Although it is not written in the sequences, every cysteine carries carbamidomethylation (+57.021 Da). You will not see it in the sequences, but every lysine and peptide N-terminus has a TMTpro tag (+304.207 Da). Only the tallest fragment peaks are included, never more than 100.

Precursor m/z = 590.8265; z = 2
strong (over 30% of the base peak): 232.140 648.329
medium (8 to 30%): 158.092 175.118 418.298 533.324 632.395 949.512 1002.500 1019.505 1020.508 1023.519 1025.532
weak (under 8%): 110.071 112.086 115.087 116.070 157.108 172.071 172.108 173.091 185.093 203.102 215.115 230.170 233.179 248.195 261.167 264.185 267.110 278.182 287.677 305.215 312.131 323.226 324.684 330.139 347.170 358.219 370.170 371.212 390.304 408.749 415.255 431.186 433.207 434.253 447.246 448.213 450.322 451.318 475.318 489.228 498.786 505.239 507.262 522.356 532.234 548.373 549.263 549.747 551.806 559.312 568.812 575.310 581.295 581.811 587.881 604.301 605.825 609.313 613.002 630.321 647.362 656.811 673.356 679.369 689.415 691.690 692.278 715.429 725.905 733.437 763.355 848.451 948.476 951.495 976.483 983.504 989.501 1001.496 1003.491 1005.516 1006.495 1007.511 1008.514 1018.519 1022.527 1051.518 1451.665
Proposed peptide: IDVTTDGR
Reliability: firm, 99%
Mods: only the fixed ones
Calculated mass: 1179.6420 Da
Intensity explained: 52%
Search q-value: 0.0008
Protein match: CCA tRNA nucleotidyltransferase 1, mitochondrial (TRNT1, Q96Q11)
Precursor neutral mass: 1179.638 Da
Residues the ladder does not order: none
Assignments:
| m/z | ion |
|---|---|
| 232.140 | y2 |
| 648.329 | y6 |
| 418.298 | b1 |
| 533.324 | b2 |
| 949.512 | b6 |
| 632.395 | b3 |
| 175.118 | y1 |
| 158.092 | y1-NH3 |
| 112.086 | imm(R-NH3) |
| 763.355 | y7 |
| 215.115 | y2-NH3 |
| 305.215 | intact tag |
| 390.304 | a1 |
| 733.437 | b4 |
| 347.170 | y3 |
| 431.186 | y4-NH3 |
| 532.234 | y5-NH3 |
| 330.139 | y3-NH3 |
| 157.108 | y1-H2O |
| 185.093 | TT-H2O internal |
| 549.263 | y5 |
| 630.321 | y6-H2O |
| 448.213 | y4 |
| 203.102 | TT internal |
| 715.429 | b4-H2O |

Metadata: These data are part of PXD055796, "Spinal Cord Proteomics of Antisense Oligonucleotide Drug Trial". The biological material was derived from Homo sapiens. Sample conditions: run type: fraction series; material: spinal cord tissue; extract: high-pH reversed-phase peptide fraction; fraction: 55. For digestion, trypsin was used. These are HCD spectra acquired on Orbitrap Astral.